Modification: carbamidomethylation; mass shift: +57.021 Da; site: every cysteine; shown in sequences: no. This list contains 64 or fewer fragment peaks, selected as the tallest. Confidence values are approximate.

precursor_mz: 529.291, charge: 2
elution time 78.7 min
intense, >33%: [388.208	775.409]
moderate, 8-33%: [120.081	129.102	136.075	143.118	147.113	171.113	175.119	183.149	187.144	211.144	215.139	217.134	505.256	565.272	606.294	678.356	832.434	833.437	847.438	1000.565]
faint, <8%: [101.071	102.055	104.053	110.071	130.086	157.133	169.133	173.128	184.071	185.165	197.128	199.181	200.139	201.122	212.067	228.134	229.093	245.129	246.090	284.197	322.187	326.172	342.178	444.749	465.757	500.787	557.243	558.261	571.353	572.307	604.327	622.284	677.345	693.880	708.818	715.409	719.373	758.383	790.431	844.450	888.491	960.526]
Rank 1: PLDIELTEK
ID confidence: 65%
Not ruled out: PLGPMSGSLAK [5%]
Different peptides fit this precursor.
What each peak is, assuming the first:
immonium E 102.055
y1-18 129.102
y1-17 130.086
y1 147.113
a2 183.149
b2 211.144
b3 326.172
y7 847.438
y8 960.526

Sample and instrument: Enzymatic digestion was performed using trypsin. Run on Orbitrap Exploris 480, fragmented with HCD.